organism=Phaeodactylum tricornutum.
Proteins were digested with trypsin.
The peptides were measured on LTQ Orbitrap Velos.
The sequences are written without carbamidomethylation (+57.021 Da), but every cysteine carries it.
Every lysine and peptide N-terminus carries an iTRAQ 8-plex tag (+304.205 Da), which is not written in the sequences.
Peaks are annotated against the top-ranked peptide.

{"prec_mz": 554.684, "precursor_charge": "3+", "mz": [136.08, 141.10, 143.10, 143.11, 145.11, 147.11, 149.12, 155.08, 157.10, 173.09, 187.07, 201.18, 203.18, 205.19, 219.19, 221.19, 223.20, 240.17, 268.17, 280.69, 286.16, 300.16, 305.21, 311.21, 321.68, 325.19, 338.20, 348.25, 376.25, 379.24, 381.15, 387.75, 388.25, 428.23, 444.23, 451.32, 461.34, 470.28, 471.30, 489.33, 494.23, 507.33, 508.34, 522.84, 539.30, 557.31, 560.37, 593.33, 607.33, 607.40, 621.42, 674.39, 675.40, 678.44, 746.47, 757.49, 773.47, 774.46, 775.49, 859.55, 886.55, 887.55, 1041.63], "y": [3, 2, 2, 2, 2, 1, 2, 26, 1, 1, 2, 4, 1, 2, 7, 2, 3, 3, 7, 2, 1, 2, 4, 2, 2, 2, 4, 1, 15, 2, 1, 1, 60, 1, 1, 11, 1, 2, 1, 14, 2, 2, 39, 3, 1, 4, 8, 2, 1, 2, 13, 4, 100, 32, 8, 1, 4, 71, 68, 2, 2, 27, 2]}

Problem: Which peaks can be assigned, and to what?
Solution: 675.40 = b4, 774.46 = b5, 775.49 = y5, 388.25 = y5++, 508.34 = y2, 678.44 = y4, 887.55 = b6, 155.08 = int(PG), 376.25 = b1, 489.33 = b2, 621.42 = y3, 451.32 = y1, 560.37 = b3, 746.47 = a5, 268.17 = int(IPG), 305.21 = whole tag, 325.19 = int(PGLG), 300.16 = int(LAD), 187.07 = int(AD), 859.55 = a6, 311.21 = y3++, 461.34 = a2, 348.25 = a1

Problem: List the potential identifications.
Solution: ALADVIPGLGK [99%]

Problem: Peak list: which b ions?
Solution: b1, b2, b3, b4, b5 and b6.

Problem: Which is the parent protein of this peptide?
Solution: NAD(P)-binding domain-containing protein (PTTT1_LOCUS31397, A0A8J9SAC1), residues 10 to 20.